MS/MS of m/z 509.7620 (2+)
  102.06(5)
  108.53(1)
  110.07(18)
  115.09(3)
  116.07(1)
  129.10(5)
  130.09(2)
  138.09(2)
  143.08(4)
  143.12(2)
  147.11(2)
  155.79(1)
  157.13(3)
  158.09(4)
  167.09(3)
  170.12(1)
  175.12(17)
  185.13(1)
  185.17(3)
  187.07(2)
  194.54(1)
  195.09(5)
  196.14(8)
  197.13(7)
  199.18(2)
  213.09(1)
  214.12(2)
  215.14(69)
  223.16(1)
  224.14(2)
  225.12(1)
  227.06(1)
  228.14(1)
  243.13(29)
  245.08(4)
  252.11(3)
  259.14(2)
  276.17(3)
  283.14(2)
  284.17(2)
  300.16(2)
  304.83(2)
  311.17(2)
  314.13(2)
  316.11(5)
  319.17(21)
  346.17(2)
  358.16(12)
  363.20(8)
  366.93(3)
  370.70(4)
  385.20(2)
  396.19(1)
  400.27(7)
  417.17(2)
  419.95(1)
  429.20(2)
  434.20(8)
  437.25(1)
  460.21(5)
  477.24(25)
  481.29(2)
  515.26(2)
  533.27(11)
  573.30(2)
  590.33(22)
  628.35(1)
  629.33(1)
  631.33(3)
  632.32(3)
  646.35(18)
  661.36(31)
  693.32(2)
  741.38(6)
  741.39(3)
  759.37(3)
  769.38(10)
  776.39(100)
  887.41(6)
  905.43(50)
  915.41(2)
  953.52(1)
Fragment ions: 102.06 -> imm E, 157.13 -> internal AL-CO, 158.09 -> y1-NH3, 175.12 -> y1, 185.13 -> internal AL, 187.07 -> internal DA, 215.14 -> a2, 225.12 -> b2-H2O, 228.14 -> internal LN, 243.13 -> b2, 245.08 -> internal ED, 259.14 -> y2-NH3, 276.17 -> y2, 300.16 -> internal DAL, 316.11 -> internal EDA, 346.17 -> y3-NH3, 358.16 -> b3, 363.20 -> y3, 429.20 -> b4, 460.21 -> y4-NH3, 477.24 -> y4, 573.30 -> y5-NH3, 590.33 -> y5, 661.36 -> y6, 759.37 -> y7-NH3, 776.39 -> y7, 905.43 -> y8
Possible peptides:
#1 IEDALNSTR (0.99)
Mods: none | Monoisotopic mass: 1017.5091 Da | Precursor error: +0.4 ppm | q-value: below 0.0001 | From protein: Chaperonin GroEL (groEL, P28598) | Observed mass: 1017.509 Da | Order not shown by the fragments: none

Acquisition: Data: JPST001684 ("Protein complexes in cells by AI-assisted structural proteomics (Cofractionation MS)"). Species sampled: Bacillus subtilis subsp. subtilis str. 168. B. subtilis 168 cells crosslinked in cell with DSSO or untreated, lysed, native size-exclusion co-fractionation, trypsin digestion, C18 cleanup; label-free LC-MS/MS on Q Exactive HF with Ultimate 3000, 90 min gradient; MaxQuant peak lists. Sample details: strain: 168. enzyme=trypsin.